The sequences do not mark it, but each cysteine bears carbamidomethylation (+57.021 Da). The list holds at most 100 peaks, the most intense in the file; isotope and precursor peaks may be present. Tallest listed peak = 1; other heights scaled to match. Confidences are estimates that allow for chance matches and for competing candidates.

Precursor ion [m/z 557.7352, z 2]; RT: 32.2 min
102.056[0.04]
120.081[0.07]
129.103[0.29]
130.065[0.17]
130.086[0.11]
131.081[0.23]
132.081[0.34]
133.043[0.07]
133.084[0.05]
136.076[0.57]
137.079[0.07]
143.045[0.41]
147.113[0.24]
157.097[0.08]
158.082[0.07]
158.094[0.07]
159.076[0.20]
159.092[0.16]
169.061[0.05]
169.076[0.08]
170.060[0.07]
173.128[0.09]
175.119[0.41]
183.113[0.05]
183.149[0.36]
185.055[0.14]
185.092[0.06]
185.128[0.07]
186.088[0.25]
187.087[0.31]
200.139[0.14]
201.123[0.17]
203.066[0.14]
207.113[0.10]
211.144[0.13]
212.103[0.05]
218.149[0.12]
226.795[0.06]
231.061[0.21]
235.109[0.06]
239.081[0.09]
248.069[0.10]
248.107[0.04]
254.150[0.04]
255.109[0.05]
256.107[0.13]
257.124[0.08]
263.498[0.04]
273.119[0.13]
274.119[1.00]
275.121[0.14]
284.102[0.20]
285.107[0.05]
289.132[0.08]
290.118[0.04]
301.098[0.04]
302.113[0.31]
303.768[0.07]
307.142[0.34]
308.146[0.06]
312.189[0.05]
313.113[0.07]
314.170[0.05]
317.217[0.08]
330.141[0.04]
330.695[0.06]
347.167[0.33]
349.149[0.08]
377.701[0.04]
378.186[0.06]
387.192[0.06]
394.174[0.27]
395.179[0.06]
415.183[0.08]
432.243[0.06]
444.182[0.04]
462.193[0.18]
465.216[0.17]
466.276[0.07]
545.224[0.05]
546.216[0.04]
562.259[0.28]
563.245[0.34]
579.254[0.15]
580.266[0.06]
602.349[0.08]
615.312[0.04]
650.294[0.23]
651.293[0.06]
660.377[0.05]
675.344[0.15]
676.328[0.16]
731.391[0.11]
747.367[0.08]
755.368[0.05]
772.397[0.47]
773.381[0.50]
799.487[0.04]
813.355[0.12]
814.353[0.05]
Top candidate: DWYANASCK - very strong, 99%
Mods: only the fixed ones
Elemental formula: C48H67N13O16S
Precursor mass error: +0.8 ppm
Stretches of unproven order: D1-W2
Peak identities: y_1-H2O 129.103 | y_1-NH3 130.086 | immonium C(cam) 133.043 | immonium Y 136.076 | immonium Y M+1 137.079 | y_1 147.113 | immonium W 159.092 | int NAS-H2O 255.109 | int ANA 257.124 | int NAS 273.119 | a_2 274.119 | a_2 M+1 275.121 | b_2-H2O 284.102 | b_2-H2O M+1 285.107 | y_2-H2O 289.132 | y_2-NH3 290.118 | b_2 302.113 | y_2 307.142 | y_2 M+1 308.146 | int YAN 349.149 | y_3 394.174 | y_3 M+1 395.179 | y_4 465.216 | y_5 579.254 | y_6 650.294 | y_6 M+1 651.293 | y_7 813.355 | y_7 M+1 814.353

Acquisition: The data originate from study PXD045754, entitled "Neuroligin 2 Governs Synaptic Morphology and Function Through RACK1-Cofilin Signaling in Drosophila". The sample material stems from Drosophila melanogaster. Experimental condition: extract: affinity pull-down. Cleavage enzyme: trypsin. The spectra come from Q Exactive, and fragmentation was by HCD.